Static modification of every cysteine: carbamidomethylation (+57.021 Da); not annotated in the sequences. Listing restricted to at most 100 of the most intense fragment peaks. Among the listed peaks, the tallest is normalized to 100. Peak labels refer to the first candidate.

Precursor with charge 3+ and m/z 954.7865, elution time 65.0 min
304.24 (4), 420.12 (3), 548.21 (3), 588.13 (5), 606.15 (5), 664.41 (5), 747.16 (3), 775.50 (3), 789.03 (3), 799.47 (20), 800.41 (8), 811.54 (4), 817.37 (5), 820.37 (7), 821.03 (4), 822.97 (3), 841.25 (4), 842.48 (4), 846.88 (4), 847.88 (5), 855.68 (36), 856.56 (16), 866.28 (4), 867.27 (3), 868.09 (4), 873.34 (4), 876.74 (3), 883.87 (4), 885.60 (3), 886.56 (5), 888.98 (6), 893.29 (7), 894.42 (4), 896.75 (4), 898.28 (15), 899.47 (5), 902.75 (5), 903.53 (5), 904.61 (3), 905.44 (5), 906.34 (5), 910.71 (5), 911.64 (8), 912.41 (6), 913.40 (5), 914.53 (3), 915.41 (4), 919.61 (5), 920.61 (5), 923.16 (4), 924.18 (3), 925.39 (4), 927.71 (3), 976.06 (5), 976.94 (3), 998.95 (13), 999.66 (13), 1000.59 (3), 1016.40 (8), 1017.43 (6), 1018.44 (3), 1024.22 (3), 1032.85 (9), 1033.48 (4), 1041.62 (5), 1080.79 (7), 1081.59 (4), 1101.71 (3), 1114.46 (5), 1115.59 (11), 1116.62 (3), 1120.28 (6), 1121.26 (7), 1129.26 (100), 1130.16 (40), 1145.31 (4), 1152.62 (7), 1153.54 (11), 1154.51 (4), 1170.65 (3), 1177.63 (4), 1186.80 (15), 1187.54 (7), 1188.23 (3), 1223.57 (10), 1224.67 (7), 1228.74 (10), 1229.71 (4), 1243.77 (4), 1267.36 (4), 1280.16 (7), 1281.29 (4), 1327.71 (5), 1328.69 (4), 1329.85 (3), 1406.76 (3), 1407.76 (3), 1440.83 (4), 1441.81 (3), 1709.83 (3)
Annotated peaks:
mz,ion
304.24,y(2)
606.15,b(6)
855.68,y(15)^2
866.28,b(8)
998.95,y(18)^2
1080.79,y(19)^2
1115.59,y(9)
1116.62,y(9) M+1
1129.26,y(20)^2
1153.54,b(11)
1154.51,b(11) M+1
1186.80,y(21)^2
1228.74,y(10)
1229.71,y(10) M+1
1280.16,b(24)^2
1327.71,y(11)
1328.69,y(11) M+1
1440.83,y(12)
1441.81,y(12) M+1
1709.83,y(15)
Match: GEGSCDPYTGEPGDIVIVLEQVKDER
Confidence: confident
Modifications: only the fixed ones
Elemental formula: C121H192N32O46S
Mass error: -0.4 ppm
Backbone bonds with an ion: 10 of 25
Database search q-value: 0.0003
Precursor neutral mass: 2861.338 Da
Order not fixed by the main ion series: G1-C5, T9-E11, P12-D14, V18-D24, E25-R26

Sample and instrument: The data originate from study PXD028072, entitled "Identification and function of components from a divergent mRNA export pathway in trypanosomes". The sample was taken from Trypanosoma cruzi Dm28c. The peptides result from digestion with trypsin. Note that the instrument was LTQ Orbitrap XL ETD. Fragment m/z values are accurate only to about 0.5.